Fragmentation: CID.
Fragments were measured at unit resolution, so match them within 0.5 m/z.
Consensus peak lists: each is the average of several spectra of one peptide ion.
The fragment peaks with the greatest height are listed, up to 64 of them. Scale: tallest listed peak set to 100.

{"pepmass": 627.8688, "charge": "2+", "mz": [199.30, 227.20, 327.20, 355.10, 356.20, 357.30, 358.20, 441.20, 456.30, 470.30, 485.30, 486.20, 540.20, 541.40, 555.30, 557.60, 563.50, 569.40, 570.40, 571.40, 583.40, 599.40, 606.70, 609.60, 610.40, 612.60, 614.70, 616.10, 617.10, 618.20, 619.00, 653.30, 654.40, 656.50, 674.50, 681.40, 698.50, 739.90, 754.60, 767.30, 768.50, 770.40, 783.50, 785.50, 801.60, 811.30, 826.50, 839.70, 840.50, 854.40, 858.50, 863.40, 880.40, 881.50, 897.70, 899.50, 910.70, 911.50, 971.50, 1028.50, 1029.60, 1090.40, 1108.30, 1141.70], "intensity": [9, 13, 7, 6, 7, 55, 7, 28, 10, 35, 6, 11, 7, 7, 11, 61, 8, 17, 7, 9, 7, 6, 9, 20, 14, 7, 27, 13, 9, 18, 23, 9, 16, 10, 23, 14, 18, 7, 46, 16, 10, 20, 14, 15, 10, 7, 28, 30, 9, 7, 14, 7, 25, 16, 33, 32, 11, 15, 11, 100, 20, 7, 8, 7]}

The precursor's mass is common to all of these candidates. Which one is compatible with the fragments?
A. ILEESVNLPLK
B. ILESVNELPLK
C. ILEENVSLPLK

Final answer: C, ILEENVSLPLK. Looking at matched b and y ions, we get 12 for A, 12 for B and 16 for C.

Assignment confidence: 0.99
Interpreted peaks:
| m/z | ion |
|---|---|
| 357.30 | y3 |
| 470.30 | y4 |
| 557.60 | y5 |
| 656.50 | y6 |
| 770.40 | y7 |
| 899.50 | y8 |
| 1028.50 | y9 |
| 1141.70 | y10 |
| 227.20 | b2 |
| 356.20 | b3 |
| 485.30 | b4 |
| 599.40 | b5 |
| 698.50 | b6 |
| 785.50 | b7 |
| 681.40 | b6-NH3 |
| 767.30 | b7-H2O |
| 880.40 | b8-H2O |
| 199.30 | a2 |
| 571.40 | y10++ or a5 |
| 619.00 | precursor-H2O++ |
| 358.20 | y3 isotope |
| 1029.60 | y9 isotope |